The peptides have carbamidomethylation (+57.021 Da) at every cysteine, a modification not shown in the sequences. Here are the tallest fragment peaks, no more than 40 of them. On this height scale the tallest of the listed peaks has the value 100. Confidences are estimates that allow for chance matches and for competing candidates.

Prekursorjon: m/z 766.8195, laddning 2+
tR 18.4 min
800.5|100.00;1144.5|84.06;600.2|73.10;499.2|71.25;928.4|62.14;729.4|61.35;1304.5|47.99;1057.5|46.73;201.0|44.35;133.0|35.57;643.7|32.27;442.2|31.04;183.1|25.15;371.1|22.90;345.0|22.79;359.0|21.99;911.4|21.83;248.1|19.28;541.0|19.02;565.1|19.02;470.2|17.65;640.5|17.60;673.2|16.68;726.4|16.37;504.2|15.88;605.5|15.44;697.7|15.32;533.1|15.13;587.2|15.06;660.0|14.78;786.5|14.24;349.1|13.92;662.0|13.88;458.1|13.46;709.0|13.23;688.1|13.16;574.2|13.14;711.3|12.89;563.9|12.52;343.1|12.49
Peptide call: EVCSEQAETGPCR[+10.0083] (high, 99%)
Precursor error: -1.7 ppm
Bond coverage: 10 of 12
Organism: Homo sapiens
Residues whose order the peaks leave open: E1-V2, C12-R13
Ions assigned:
800.5|100.00 y_7;1144.5|84.06 y_10;600.2|73.10 y_5;499.2|71.25 y_4;928.4|62.14 y_8;729.4|61.35 y_6;1304.5|47.99 y_11;1057.5|46.73 y_9;201.0|44.35 a_2;133.0|35.57 none;643.7|32.27 y_11-H2O²⁺;442.2|31.04 y_3;183.1|25.15 none;371.1|22.90 b_3-H2O;345.0|22.79 y_2;359.0|21.99 none;911.4|21.83 y_8-NH3;248.1|19.28 none;541.0|19.02 none;565.1|19.02 none;470.2|17.65 none;640.5|17.60 none;673.2|16.68 none;726.4|16.37 none;504.2|15.88 none;605.5|15.44 none;697.7|15.32 none;533.1|15.13 none;587.2|15.06 b_5-H2O;660.0|14.78 none;786.5|14.24 none;349.1|13.92 none;662.0|13.88 none;458.1|13.46 b_4-H2O;709.0|13.23 none;688.1|13.16 none;574.2|13.14 none;711.3|12.89 y_6-H2O;563.9|12.52 y_10-H2O²⁺;343.1|12.49 none

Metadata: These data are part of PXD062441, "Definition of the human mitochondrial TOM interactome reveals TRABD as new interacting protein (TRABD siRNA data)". Source species: Homo sapiens. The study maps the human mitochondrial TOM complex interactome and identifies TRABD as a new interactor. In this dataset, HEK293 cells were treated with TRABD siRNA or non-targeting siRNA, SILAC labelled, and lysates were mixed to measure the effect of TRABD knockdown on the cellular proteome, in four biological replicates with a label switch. Sample conditions: strain: HEK293 Flp-In T-REx; material: whole cell lysate; medium: SILAC DMEM high glucose with 10% dialyzed FBS; time: 72 h after siRNA transfection; silac mix: TRABD siRNA versus non-targeting siRNA. Proteins were subjected to digestion with trypsin. Fragmentation by HCD; spectra measured on Orbitrap Ascend. Fragments were measured at unit resolution, so match them within 0.5 m/z.